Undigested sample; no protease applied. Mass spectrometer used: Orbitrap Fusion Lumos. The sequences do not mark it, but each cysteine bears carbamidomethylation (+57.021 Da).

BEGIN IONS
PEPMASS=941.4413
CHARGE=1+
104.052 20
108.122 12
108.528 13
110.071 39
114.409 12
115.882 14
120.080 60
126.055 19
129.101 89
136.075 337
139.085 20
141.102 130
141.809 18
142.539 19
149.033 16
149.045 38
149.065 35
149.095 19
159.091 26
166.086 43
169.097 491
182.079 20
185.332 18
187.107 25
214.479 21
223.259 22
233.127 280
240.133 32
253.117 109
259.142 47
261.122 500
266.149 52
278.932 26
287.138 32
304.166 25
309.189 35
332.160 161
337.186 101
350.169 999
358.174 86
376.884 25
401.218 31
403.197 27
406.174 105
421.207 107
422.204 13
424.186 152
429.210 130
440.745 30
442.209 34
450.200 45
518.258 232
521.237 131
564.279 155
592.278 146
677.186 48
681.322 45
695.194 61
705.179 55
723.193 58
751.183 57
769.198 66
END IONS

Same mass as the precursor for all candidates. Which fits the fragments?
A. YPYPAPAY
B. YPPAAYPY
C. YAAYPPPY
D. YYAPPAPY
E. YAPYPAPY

Option A: YPYPAPAY. The number of matched b and y ions is 10 for A, 5 for B, 1 for C, 3 for D and 4 for E.

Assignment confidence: 99%
Explained peaks:
m/z 182.08: y1
m/z 253.12: y2
m/z 350.17: y3
m/z 421.21: y4
m/z 518.26: y5
m/z 681.32: y6
m/z 261.12: b2
m/z 424.19: b3
m/z 521.24: b4
m/z 592.28: b5
m/z 332.16: y3-18
m/z 403.20: y4-18
m/z 233.13: a2
m/z 564.28: a5
m/z 141.10: internal PA-28
m/z 169.10: internal PA
m/z 240.13: internal APA
m/z 266.15: internal PAP
m/z 337.19: internal PAPA
m/z 358.17: internal PYP
m/z 429.21: internal PYPA
m/z 136.08: imm(Y)